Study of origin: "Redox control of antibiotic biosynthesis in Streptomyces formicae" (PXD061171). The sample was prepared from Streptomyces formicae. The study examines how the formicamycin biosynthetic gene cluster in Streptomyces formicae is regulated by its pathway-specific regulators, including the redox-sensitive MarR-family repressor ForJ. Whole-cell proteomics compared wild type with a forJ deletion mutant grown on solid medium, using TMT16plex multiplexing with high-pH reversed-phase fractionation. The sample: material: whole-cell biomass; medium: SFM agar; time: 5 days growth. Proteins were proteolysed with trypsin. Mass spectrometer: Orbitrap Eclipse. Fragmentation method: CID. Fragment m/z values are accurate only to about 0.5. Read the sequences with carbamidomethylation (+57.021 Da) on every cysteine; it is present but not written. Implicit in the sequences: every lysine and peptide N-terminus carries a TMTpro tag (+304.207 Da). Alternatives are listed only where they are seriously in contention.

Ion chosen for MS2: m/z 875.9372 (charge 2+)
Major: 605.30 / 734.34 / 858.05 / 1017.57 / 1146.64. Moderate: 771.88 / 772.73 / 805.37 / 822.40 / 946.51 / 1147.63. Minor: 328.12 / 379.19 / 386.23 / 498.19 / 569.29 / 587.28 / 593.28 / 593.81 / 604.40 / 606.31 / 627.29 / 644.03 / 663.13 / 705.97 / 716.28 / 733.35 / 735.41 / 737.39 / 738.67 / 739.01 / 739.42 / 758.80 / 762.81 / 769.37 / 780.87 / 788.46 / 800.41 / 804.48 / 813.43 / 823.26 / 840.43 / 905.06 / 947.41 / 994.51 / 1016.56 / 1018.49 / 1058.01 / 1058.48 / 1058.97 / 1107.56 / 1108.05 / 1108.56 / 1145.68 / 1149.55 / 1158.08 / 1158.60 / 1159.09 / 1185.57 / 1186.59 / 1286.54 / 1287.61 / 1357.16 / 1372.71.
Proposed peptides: {"DLAEAAAAEPETSTA": "near certain"}
PTMs: only the fixed ones; Monoisotopic mass: 1749.8593 Da; Mass error: +0.3 ppm; Intensity explained: 59%; Bond coverage: 7 of 14; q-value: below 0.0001; Species: Streptomyces formicae; Neutral mass: 1749.860 Da
Fragment annotation: [(379.19, "y4"), (604.40, "b3"), (605.30, "y6"), (606.31, "y6 M+1"), (733.35, "b4"), (734.34, "y7"), (735.41, "y7 M+1"), (804.48, "b5"), (805.37, "y8"), (946.51, "b7"), (1017.57, "b8"), (1018.49, "y11"), (1146.64, "b9"), (1372.71, "b11")]